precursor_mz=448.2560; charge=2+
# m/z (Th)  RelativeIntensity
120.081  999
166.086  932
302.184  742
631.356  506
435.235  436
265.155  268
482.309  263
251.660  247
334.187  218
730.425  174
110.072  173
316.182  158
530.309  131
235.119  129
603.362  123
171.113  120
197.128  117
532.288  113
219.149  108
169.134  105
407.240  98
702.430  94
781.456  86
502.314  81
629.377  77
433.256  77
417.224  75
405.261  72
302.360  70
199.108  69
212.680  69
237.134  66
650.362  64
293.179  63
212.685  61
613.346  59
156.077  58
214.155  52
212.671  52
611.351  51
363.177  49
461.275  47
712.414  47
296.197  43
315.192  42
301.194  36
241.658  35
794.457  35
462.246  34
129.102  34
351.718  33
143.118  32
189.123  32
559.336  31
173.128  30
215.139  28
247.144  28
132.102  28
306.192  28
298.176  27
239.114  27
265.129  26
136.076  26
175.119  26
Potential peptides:
1. TPVHPVVF (99%)
PTMs: none | Chemical formula: C44H66N10O10 | Calculated monoisotopic mass: 894.4963 Da | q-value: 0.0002 | Taxon: Legionella pneumophila | Neutral mass: 894.497 Da | Cleavage: one end was not made by the enzyme
Labelled peaks: 110.07: Imm-H, 120.08: Imm-F, 166.09: y1, 169.13: internal PV-CO, 171.11: a2, 197.13: internal PV, 199.11: b2, 235.12: internal HP, 237.13: internal VH, 247.14: y2-H2O, 265.16: y2, 296.20: internal PVV, 298.18: b3, 316.18: b6^2, 334.19: internal PVH, 407.24: a4, 417.22: b4-H2O, 433.26: internal VHPV, 435.24: b4, 461.28: y4, 530.31: internal PVHPV, 532.29: b5, 603.36: a6, 613.35: b6-H2O, 629.38: internal PVHPVV, 631.36: b6, 702.43: a7, 712.41: b7-H2O, 730.43: b7, 794.46: y7

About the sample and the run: The biological material was derived from Legionella pneumophila. The peptides result from digestion with trypsin. Acquisition details: instrument Q Exactive, fragmentation HCD.